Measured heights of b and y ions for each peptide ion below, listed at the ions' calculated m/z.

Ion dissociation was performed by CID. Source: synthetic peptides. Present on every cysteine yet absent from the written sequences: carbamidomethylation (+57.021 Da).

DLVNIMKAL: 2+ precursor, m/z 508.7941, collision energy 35
x:203.139 relInt:278 id:y2
x:229.118 relInt:455 id:b2
x:288.183 relInt:7 id:y5²⁺
x:328.187 relInt:348 id:b3
x:331.234 relInt:345 id:y3
x:345.204 relInt:14 id:y6²⁺
x:394.739 relInt:301 id:y7²⁺
x:407.728 relInt:212 id:b7²⁺
x:442.230 relInt:341 id:b4
x:443.247 relInt:401 id:b8²⁺
x:451.281 relInt:33 id:y8²⁺
x:462.274 relInt:679 id:y4
x:555.314 relInt:457 id:b5
x:575.359 relInt:202 id:y5
x:686.354 relInt:447 id:b6
x:689.401 relInt:977 id:y6
x:788.470 relInt:471 id:y7
x:814.449 relInt:417 id:b7
x:885.486 relInt:1000 id:b8
x:901.554 relInt:4 id:y8

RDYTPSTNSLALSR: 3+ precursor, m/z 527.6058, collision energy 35
x:175.119 relInt:29 id:y1
x:188.121 relInt:5 id:y3²⁺
x:218.103 relInt:3 id:b3²⁺
x:223.640 relInt:2 id:y4²⁺
x:262.151 relInt:160 id:y2
x:268.627 relInt:9 id:b4²⁺
x:272.135 relInt:17 id:b2
x:280.182 relInt:21 id:y5²⁺
x:317.153 relInt:18 id:b5²⁺
x:323.698 relInt:17 id:y6²⁺
x:360.669 relInt:19 id:b6²⁺
x:375.235 relInt:338 id:y3
x:380.719 relInt:34 id:y7²⁺
x:411.193 relInt:22 id:b7²⁺
x:431.243 relInt:63 id:y8²⁺
x:435.199 relInt:24 id:b3
x:446.272 relInt:844 id:y4
x:468.215 relInt:42 id:b8²⁺
x:474.759 relInt:11 id:y9²⁺
x:523.285 relInt:1 id:y10²⁺
x:536.246 relInt:163 id:b4
x:559.356 relInt:1000 id:y5
x:568.273 relInt:306 id:b10²⁺
x:573.809 relInt:11 id:y11²⁺
x:603.791 relInt:272 id:b11²⁺
x:633.299 relInt:11 id:b5
x:646.388 relInt:117 id:y6
x:655.341 relInt:38 id:y12²⁺
x:660.333 relInt:333 id:b12²⁺
x:703.849 relInt:191 id:b13²⁺
x:720.331 relInt:87 id:b6
x:760.431 relInt:65 id:y7
x:821.379 relInt:61 id:b7
x:861.479 relInt:14 id:y8
x:935.422 relInt:52 id:b8
x:948.511 relInt:5 id:y9
x:1022.454 relInt:28 id:b9
x:1045.564 relInt:1 id:y10
x:1135.538 relInt:1 id:b10
x:1146.611 relInt:1 id:y11
x:1206.575 relInt:2 id:b11

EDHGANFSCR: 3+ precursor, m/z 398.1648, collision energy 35
x:168.078 relInt:22 id:y2²⁺
x:175.119 relInt:32 id:y1
x:211.594 relInt:89 id:y3²⁺
x:220.082 relInt:2 id:b4²⁺
x:245.077 relInt:10 id:b2
x:255.601 relInt:6 id:b5²⁺
x:285.129 relInt:167 id:y4²⁺
x:312.622 relInt:49 id:b6²⁺
x:335.150 relInt:328 id:y2
x:342.150 relInt:30 id:y5²⁺
x:377.669 relInt:400 id:y6²⁺
x:382.136 relInt:49 id:b3
x:386.156 relInt:1000 id:b7²⁺
x:422.182 relInt:564 id:y3
x:429.672 relInt:25 id:b8²⁺
x:439.157 relInt:5 id:b4
x:474.709 relInt:6 id:y8²⁺
x:509.688 relInt:6 id:b9²⁺
x:510.194 relInt:45 id:b5
x:532.222 relInt:55 id:y9²⁺
x:569.250 relInt:106 id:y4
x:624.237 relInt:41 id:b6
x:683.293 relInt:4 id:y5
x:754.330 relInt:20 id:y6
x:771.306 relInt:12 id:b7